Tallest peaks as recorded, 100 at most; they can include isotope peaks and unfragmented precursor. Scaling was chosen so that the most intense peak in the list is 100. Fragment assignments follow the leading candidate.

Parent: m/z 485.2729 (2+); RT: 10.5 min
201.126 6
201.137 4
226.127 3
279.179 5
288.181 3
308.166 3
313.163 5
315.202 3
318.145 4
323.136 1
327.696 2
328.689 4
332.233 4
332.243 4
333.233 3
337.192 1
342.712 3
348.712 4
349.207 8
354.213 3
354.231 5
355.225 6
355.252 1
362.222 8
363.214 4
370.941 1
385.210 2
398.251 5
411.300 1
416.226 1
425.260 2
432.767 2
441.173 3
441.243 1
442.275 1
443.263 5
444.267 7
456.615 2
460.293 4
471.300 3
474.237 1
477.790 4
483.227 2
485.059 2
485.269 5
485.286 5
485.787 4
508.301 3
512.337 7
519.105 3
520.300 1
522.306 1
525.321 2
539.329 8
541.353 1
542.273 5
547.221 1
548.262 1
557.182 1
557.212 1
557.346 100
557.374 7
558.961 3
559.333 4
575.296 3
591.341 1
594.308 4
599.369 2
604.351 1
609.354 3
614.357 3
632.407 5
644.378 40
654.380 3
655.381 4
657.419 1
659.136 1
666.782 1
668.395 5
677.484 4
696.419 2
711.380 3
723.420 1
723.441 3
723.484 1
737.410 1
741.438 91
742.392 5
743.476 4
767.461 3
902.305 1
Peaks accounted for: 332.233 y2 +K(cam)K | 460.293 y3 +Q | 557.346 y4 +P | 279.179 y4++ | 644.378 y5 +S | 741.438 y6 +P | 315.202 y2-NH3 | 443.263 y3-NH3 | 723.420 y6-H2O | 308.166 b3-H2O | 201.126 a2
Sequence: DLPSPQK(cam)K
Match probability: 0.65
Competing matches: DLPSPQKK(cam) (prob. 0.05)
Precursor neutral mass: 968.531 Da

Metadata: Material from Arabidopsis thaliana was analysed. Cleaved with trypsin. MS2 spectra: CID, acquired on timsTOF Pro.